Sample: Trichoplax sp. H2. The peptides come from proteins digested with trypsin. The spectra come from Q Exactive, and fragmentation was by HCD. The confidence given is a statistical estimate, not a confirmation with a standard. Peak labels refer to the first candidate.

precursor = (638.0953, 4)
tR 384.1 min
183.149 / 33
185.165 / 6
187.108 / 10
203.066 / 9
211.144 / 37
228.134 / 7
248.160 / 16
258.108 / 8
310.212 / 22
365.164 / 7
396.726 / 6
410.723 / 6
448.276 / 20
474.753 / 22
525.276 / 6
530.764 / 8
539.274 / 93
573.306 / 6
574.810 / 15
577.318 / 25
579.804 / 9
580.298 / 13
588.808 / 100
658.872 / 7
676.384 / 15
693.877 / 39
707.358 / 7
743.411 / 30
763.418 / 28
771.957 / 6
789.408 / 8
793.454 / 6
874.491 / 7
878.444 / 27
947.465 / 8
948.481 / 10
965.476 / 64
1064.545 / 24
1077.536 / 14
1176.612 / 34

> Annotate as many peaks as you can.
183.149: int. PL-CO, 187.108: int. VS, 203.066: int. SD, 211.144: int. PL, 228.134: int. NI, 248.160: y2, 258.108: int. QE, 310.212: int. VPL, 410.723: b7^2+, 448.276: y4, 474.753: b8^2+, 530.764: b9-NH3^2+, 539.274: b9^2+, 573.306: y11-H2O^2+, 577.318: y5, 579.804: b10-H2O^2+, 580.298: b10-NH3^2+, 588.808: b10^2+, 676.384: y6, 693.877: b12^2+, 707.358: b6, 743.411: b13^2+, 763.418: y7, 878.444: y8, 947.465: y9-H2O, 965.476: y9, 1064.545: y10, 1077.536: b9, 1176.612: b10

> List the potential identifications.
GHRIENIQEVPLVVSDSVESITK
Confidence in the match: 99%

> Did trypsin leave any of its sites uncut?
After R3; 1 in total.